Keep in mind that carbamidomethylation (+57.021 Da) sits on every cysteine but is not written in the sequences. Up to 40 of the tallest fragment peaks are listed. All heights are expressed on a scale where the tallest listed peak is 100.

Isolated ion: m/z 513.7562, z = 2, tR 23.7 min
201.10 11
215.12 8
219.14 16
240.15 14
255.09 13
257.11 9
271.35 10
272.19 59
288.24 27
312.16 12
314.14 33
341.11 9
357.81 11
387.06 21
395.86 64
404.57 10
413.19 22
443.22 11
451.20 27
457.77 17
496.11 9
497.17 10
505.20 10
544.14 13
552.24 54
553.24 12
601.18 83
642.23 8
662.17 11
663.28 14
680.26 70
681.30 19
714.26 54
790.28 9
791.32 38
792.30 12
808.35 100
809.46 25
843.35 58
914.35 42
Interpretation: SMQQTYIR
How sure: secure, 99%
Other candidates: -
Modified residues: none
Molecular formula: C43H71N13O14S
Calculated monoisotopic mass: 1025.4964 Da
Mass error: +1.4 ppm
Matched intensity: 41%
Organism: Bacillus subtilis
Stretches of unproven order: S1-M2, I7-R8
Annotated peaks:
201.10 11 b2-H2O
215.12 8 none
219.14 16 b2
240.15 14 none
255.09 13 none
257.11 9 none
271.35 10 none
272.19 59 none
288.24 27 y2
312.16 12 none
314.14 33 none
341.11 9 none
357.81 11 none
387.06 21 none
395.86 64 none
404.57 10 y6++
413.19 22 none
443.22 11 none
451.20 27 y3
457.77 17 none
496.11 9 none
497.17 10 none
505.20 10 none
544.14 13 none
552.24 54 y4
553.24 12 y4 M+1
601.18 83 none
642.23 8 none
662.17 11 none
663.28 14 y5-NH3
680.26 70 y5
681.30 19 y5 M+1
714.26 54 none
790.28 9 none
791.32 38 y6-NH3
792.30 12 y6-NH3 M+1
808.35 100 y6
809.46 25 y6 M+1
843.35 58 none
914.35 42 none

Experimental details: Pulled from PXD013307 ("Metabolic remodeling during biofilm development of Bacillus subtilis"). Biological source: Bacillus subtilis subsp. subtilis NCIB 3610 = ATCC 6051 = DSM 10. Sample conditions: strain: NCIB 3610; material: pellicle biofilm cells; time: 28 h. The sample was digested using trypsin. Fragmentation | HCD. Expect fragment mass errors of up to 0.5 m/z.